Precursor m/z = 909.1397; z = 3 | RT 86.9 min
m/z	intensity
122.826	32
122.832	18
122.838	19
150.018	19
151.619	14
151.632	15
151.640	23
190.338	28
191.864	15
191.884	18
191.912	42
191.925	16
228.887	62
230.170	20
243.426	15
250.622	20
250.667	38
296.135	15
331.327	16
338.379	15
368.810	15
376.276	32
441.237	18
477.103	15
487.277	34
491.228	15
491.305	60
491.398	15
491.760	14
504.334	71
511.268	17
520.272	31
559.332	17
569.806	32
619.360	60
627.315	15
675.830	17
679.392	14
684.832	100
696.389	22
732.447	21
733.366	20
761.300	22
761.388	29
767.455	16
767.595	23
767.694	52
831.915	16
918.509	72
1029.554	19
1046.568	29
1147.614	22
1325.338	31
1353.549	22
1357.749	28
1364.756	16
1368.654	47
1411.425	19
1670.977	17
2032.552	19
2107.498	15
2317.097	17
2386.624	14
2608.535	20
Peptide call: [TMT6plex]-VETHGQTGVDDPLTQGEIDGAK[TMT6plex]
Assignment confidence: confident, 99%
PTMs: a TMT 6/10/11-plex tag on the N-terminus and a TMT 6/10/11-plex tag on K22; Chemical formula: C110[13C]8H191N29[15N]2O42; Precursor mass error: +0.0 ppm; Explained intensity: 45%; Order not shown by the fragments: V1-T3, G5-Q6, G16-E17, G20-A21
Fragment matches: [(376.276, "y1"), (504.334, "y3"), (619.360, "y4"), (732.447, "y5"), (918.509, "y7"), (1046.568, "y8"), (1147.614, "y9"), (1357.749, "y11"), (559.332, "b3"), (696.389, "b4"), (441.237, "b6^2"), (491.760, "b7^2"), (520.272, "b8^2"), (569.806, "b9^2"), (627.315, "b10^2"), (1368.654, "b11"), (684.832, "b11^2"), (733.366, "b12^2"), (1029.554, "y8-NH3"), (511.268, "b8-H2O^2"), (675.830, "b11-H2O^2"), (831.915, "b14-NH3^2"), (296.135, "THG internal"), (230.170, "whole tag")]

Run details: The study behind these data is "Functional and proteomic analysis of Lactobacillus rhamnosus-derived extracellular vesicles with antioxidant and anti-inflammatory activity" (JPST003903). Biological source: Lacticaseibacillus rhamnosus. Vesicles lysed in 8 M urea, reduced with DTT, alkylated with iodoacetamide, trypsin digested, C18 desalted, TMT 6-plex labelled and pooled; nano-LC on PepMap C18 50 cm, 180 min gradient, Orbitrap Exploris 480. Conditions of this sample: strain: BS-Pro-8 (KCTC 15876BP); material: bacterial vesicles (extracellular vesicles and cell-derived vesicles, pooled); method: TMT 6-plex, nano-LC C18, Orbitrap Exploris 480; tmt channels: extracellular vesicles and cell-derived vesicles. Proteins were digested with trypsin. Fragmented by HCD.